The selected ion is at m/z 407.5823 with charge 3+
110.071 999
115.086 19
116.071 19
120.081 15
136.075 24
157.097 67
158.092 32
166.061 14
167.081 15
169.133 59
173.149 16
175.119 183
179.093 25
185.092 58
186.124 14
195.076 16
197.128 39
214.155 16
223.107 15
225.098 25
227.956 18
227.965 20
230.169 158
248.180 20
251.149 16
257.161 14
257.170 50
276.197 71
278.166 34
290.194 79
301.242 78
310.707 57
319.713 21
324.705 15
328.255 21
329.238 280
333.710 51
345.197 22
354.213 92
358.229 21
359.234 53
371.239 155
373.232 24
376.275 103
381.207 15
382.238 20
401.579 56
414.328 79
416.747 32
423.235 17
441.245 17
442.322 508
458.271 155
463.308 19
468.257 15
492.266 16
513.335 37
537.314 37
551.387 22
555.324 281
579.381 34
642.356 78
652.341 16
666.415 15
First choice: (+229.16)-VIHSPSPVR (high, 99%)
Theoretical neutral mass: 1219.7240 Da; Precursor mass error: +0.9 ppm; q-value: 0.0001; Protein: Uncharacterized protein CG45076 (CG45076, C0HK92); Residues: 76-84; Measured neutral mass: 1219.725 Da
Peak assignments: 110.071 immonium H | 157.097 int SP-CO | 158.092 y1-NH3 | 167.081 int SP-H2O | 169.133 int PV-CO | 175.119 y1 | 185.092 int SP | 186.124 y3^2 | 197.128 int PV | 225.098 int HS | 230.169 tag ion | 251.149 int IH | 257.161 y2-NH3 | 278.166 y5^2 | 290.194 b3^2 | 301.242 a1 | 324.705 b4-H2O^2 | 329.238 b1 | 333.710 b4^2 | 354.213 y3-NH3 | 371.239 y3 | 373.232 b5-H2O^2 | 381.207 y7-H2O^2 | 382.238 b5^2 | 401.579 precursor-H2O^3 | 414.328 a2 | 416.747 b6-H2O^2 | 441.245 y4-NH3 | 442.322 b2 | 458.271 y4 | 537.314 y5-H2O | 551.387 a3 | 555.324 y5 | 579.381 b3 | 642.356 y6 | 666.415 b4

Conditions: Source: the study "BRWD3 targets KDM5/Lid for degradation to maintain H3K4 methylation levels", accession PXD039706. The origin of the sample is Drosophila melanogaster. Protease: trypsin. MS/MS on Orbitrap Fusion, fragmentation by HCD.